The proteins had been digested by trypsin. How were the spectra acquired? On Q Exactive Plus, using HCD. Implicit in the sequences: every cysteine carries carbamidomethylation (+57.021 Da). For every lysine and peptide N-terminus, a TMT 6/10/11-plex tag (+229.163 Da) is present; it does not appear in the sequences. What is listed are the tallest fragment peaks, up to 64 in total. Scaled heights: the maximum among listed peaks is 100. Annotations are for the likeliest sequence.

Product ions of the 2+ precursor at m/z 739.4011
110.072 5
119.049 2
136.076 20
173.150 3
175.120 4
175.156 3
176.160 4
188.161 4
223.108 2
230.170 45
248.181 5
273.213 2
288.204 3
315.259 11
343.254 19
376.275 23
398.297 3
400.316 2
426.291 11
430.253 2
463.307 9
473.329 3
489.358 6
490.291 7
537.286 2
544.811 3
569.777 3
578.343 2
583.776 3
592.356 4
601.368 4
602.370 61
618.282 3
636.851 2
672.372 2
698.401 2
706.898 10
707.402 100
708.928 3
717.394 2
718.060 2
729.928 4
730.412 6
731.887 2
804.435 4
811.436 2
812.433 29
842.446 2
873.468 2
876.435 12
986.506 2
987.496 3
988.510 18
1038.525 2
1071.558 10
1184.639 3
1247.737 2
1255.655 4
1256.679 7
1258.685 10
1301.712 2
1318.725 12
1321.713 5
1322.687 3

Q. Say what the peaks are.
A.
y1+ +K: 376.275
y3+ +PE: 602.370
y4+ +D: 717.394
y5+ +S: 804.435
y7+ +PS: 988.510
b1+ +L: 343.254
b2+ +M(ox): 490.291
b6+: 876.435
y6-H2O+: 873.468
b2-CH4SO+: 426.291
b6-CH4SO+: 812.433
b8-CH4SO+: 1038.525
a1+: 315.259
prec-CH4SO++: 707.402
tag ion: 230.170

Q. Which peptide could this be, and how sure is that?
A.
  LM(ox)PSSDPEK: confident, 99%